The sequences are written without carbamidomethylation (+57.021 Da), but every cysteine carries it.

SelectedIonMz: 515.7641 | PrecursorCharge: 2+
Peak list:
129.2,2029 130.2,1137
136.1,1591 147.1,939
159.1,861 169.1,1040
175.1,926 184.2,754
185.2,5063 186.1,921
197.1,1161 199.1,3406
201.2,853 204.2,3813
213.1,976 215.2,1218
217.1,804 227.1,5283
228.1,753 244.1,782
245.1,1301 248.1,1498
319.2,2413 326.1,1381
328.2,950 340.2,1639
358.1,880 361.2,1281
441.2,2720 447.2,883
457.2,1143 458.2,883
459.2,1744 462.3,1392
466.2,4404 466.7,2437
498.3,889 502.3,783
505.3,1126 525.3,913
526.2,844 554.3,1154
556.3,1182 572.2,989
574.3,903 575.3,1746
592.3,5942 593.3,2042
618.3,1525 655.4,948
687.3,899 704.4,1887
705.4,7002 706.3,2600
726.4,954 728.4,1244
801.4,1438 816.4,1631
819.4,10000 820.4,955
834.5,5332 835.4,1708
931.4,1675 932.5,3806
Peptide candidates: {"VPEISWN[Deamidated]GK": "near certain"}
Theoretical neutral mass: 1029.5131 Da | Mass error: +0.5 ppm | Matched intensity: 39% | Bonds covered: 8 of 8 | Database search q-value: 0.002 | Protein: LSU ribosomal protein L25P (Tery_3283, Q10ZC9) | Precursor neutral mass: 1029.514 Da | Residues whose order the peaks leave open: none
Annotation: y1 at 147.1, immonium W at 159.1, a2 at 169.1, b2 at 197.1, y2 at 204.2, y4-H2O^2 at 244.1, y3 at 319.2, b3 at 326.1, y8^2 at 466.2, a5 at 498.3, y4 at 505.3, y5-H2O at 574.3, y5 at 592.3, y5 13C at 593.3, y6-H2O at 687.3, y6 at 705.4, y6 13C at 706.3, y7-H2O at 816.4, y7 at 834.5, y7 13C at 835.4, y8 at 931.4

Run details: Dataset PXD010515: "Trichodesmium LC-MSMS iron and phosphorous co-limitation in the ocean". The sample was sourced from Trichodesmium erythraeum IMS101. Conditions of this sample: strain: IMS101. Proteolysis was carried out with trypsin. Instrument: Orbitrap Fusion. MS2 resolution: low (0.5 m/z tolerance).